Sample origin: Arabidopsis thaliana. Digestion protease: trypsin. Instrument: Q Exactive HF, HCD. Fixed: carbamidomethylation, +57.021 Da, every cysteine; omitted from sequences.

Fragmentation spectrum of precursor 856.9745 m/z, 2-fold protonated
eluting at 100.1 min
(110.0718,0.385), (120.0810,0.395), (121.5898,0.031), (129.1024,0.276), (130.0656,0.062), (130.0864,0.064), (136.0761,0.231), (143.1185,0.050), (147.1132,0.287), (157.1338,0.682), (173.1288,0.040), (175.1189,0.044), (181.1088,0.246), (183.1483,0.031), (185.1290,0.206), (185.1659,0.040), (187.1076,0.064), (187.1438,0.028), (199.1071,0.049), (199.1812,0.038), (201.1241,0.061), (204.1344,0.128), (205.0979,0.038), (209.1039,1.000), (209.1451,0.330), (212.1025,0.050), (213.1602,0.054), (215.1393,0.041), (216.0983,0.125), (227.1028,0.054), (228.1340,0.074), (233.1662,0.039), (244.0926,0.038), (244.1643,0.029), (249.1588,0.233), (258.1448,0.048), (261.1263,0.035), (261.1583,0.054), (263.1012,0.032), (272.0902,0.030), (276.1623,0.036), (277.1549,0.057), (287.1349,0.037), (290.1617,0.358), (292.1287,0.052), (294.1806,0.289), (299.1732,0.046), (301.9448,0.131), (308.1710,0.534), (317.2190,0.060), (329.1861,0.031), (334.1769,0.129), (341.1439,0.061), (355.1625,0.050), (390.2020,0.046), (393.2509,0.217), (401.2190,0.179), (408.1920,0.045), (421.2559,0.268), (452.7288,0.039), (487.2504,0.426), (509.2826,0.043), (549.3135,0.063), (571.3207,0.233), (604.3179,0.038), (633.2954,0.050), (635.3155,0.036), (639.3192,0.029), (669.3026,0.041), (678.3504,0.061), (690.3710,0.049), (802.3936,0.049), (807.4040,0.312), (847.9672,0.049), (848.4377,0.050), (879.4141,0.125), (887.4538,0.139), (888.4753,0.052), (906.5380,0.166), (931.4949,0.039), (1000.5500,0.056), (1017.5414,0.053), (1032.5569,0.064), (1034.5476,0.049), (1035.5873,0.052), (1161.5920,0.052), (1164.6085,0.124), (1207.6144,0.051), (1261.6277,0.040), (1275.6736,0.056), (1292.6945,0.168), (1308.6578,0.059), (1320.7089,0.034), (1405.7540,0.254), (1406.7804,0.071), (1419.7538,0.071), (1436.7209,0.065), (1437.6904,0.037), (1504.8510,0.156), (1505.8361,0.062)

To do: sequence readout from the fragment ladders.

The 2+ precursor at m/z 856.9745 corresponds to a neutral mass of 1711.934 Da.

Start at 19.018 (water plus a proton) and follow the y series from the C-terminus:
y1 147.1132: +128.0954 = K
y2 294.1806: +147.0674 = F
y3 393.2509: +99.0703 = V
y? 906.5380: +513.2871 = a gap that this step does not resolve
y? 1035.5873: +129.0493 = E
y? 1292.6945: +257.1072 = perhaps A + W, or E + Q (order unknown)
y? 1504.8510: +212.1565 = perhaps L/I + V (order unknown)
Last y -> MH+ (whole peptide): 208.09 = perhaps A + H (order unknown)

From a start of one proton (1.007), the b ions read from the N-terminal end:
b2 209.1039: +208.0966 = perhaps A + H (order unknown)
b3 308.1710: +99.0671 = V
b4 421.2559: +113.0849 = L/I
b5 549.3135: +128.0576 = Q
b6 678.3504: +129.0369 = E
b7 807.4040: +129.0536 = E
b9 1017.5414: +210.1374 = perhaps L/I + P (order unknown)
b10 1207.6144: +190.0730 = W(+3.99)
b11 1320.7089: +113.0945 = L/I
Subtracting water and the last b ion from MH+: 374.22 = a gap that this step does not resolve

So far the sequence reads <208.0966>VLQEE<210.1374>W(kyn)LVFK, with masses in place of the unread parts. I and L are not distinguished.

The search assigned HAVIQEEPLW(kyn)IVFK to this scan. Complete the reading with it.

208.0966 = HA (calculated 208.096)
210.1374 = PL (calculated 210.137)
Its calculated mass is 1711.930 Da, and the precursor gives 1711.934.

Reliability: 90%
Peak identities: Imm-H (110.0718), Imm-F (120.0810), y1-H2O (129.1024), y1-NH3 (130.0864), y1 (147.1132), a2 (181.1088), internal VI-CO (185.1659), internal EP-CO (199.1071), b2 (209.1039), internal VI (213.1602), internal EP (227.1028), y2-NH3 (277.1549), b3-H2O (290.1617), y2 (294.1806), b3 (308.1710), y3 (393.2509), internal PLW(kyn) (401.2190), b4 (421.2559), b8 2+ (452.7288), y8-H2O 2+ (509.2826), b5 (549.3135), b10 2+ (604.3179), b6 (678.3504), b7 (807.4040), p-H2O 2+ (847.9672), y7 (906.5380), b9 (1017.5414), y8 (1035.5873), y9 (1164.6085), b10 (1207.6144), y10-NH3 (1275.6736), y10 (1292.6945), b11 (1320.7089), y11 (1405.7540), b12 (1419.7538), y12 (1504.8510)